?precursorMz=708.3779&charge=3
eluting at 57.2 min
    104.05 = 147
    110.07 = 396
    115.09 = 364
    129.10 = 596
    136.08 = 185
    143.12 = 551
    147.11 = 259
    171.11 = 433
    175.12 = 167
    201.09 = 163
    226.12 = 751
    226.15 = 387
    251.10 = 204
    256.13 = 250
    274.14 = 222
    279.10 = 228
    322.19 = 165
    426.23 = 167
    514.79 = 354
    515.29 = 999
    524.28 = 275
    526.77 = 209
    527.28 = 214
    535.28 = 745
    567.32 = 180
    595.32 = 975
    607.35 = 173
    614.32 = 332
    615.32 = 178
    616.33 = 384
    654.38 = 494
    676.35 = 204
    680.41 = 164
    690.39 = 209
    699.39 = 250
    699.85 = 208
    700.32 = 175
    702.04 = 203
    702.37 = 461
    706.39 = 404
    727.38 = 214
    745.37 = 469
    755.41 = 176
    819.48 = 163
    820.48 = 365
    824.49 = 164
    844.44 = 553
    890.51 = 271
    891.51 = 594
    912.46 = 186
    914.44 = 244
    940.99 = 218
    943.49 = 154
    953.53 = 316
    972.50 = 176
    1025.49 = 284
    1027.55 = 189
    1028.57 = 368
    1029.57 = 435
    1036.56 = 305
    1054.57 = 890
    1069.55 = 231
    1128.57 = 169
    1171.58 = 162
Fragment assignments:
515.29  y5+
616.33  y6+ +T
745.37  y7+ +E
844.44  y8+ +V
972.50  y9+ +Q
1069.55  y10+ +P
535.28  y10++
699.85  y13++ +VET
171.11  b2+ +AV
824.49  b8+
953.53  b9+ +E
1054.57  b10+ +T
201.09  y2-H2O+
526.77  y10-NH3++
1036.56  b10-H2O+
567.32  b11-H2O++
143.12  a2+
702.37  p-H2O+++
426.23  internal TPQV
654.38  internal PKVVET
Putative peptide: AVETPKVVETPQVETPKAEA
Estimated confidence: 0.99
Chemical formula: C93H155N23O33
Mass error: -1.8 ppm
Matched intensity: 39%
Backbone bonds with an ion: 10 of 19
Protein match: Ion-translocating oxidoreductase complex subunit B (rnfB, A0A6N2SIC3)
Protein's organism: Bacteroides intestinalis
Residues the ladder does not order: A1-V2, E3-V7, P16-A20
Likely also present: TTALHAIPSYAIR [z=2] - y1+ 175.12, b3+ 274.14, b5+ 524.28, b6+ 595.32, y6+ 706.39, y8+ 890.51

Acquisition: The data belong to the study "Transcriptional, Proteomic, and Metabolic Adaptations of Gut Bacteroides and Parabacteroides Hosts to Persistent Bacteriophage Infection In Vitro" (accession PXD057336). Digestion of the proteins employed trypsin. Mass spectrometer: Orbitrap Exploris 480. Fragmentation method: HCD.